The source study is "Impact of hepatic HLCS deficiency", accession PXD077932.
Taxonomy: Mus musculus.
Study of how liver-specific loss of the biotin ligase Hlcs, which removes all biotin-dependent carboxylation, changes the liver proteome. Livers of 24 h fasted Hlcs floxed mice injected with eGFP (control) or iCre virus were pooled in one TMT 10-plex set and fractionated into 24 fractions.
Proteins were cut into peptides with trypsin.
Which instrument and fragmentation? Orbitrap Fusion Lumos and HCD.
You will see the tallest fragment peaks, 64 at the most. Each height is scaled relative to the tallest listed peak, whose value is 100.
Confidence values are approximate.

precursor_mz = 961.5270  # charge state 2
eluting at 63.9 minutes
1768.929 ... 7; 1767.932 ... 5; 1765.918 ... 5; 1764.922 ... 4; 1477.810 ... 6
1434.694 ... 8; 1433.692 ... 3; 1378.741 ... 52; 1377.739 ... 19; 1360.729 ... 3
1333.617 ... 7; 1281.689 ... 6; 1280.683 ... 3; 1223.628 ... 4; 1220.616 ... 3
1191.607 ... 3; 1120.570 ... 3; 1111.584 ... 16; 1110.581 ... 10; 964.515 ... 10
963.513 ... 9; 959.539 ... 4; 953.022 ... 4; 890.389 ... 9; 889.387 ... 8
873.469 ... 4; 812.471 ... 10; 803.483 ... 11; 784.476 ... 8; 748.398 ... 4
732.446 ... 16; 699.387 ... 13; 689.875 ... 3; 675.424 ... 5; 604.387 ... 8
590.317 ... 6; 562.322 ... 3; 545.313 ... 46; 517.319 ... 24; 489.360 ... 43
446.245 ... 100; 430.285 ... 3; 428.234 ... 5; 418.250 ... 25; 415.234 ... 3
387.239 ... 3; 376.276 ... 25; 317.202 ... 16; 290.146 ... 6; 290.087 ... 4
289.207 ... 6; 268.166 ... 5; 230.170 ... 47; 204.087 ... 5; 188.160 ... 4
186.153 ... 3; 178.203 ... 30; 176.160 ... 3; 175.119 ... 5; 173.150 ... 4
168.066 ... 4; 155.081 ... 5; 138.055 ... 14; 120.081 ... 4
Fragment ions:
* 376.28 = y1 +K[TMT6plex]
* 489.36 = y2 +L
* 604.39 = y3 +D
* 675.42 = y4 +A
* 732.45 = y5 +G
* 803.48 = y6 +A
* 963.51 = y7 +C[Carbamidomethyl]
* 1110.58 = y8 +F
* 1280.68 = y10 +GI
* 1377.74 = y11 +P
* 317.20 = b1 +[TMT6plex]-S
* 446.25 = b2 +E
* 545.31 = b3 +V
* 699.39 = b5 +PG
* 812.47 = b6 +I
* 959.54 = b7 +F
* 1433.69 = b12
* 428.23 = b2-H2O
* 289.21 = a1
* 418.25 = a2
* 517.32 = a3
* 784.48 = a6
* 953.02 = precursor-NH3++
* 155.08 = int(PG)
* 268.17 = int(PGI)
* 415.23 = int(PGIF)
* 120.08 = imm(F)
* 230.17 = cleaved tag
* 964.52 = y7 isotope
What it could be:
- [TMT6plex]-SEVPGIFC[Carbamidomethyl]AGADLK[TMT6plex] [99%]
Formula: C80[13C]8H142N18[15N]2O25S
Monoisotopic mass: 1921.0385 Da
Precursor error: +0.5 ppm
Share of listed intensity explained: 65%
Species: Mus musculus
Measured neutral mass: 1921.039 Da
Residues the ladder does not order: none